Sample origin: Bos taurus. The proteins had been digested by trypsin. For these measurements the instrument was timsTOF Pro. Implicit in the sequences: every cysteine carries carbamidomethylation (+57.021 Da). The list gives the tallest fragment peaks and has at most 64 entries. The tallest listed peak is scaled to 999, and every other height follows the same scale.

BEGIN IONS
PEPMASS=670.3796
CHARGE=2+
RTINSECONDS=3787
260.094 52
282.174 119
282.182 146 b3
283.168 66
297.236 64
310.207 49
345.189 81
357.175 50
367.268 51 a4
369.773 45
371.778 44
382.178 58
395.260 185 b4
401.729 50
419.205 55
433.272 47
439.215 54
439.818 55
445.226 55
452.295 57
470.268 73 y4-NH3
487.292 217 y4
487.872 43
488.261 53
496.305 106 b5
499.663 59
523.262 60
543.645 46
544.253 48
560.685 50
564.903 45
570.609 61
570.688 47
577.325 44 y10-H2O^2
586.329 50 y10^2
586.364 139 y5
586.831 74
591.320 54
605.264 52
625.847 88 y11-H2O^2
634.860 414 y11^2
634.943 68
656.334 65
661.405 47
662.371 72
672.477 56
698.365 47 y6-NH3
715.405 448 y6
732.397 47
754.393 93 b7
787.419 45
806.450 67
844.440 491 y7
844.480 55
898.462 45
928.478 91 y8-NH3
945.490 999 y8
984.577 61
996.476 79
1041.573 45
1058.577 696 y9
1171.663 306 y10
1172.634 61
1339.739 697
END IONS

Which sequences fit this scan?
  APLLTEEVLQAR (very strong)

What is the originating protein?
DNA-directed RNA polymerase (POLRMT, E1BCZ0), residues 409 to 420.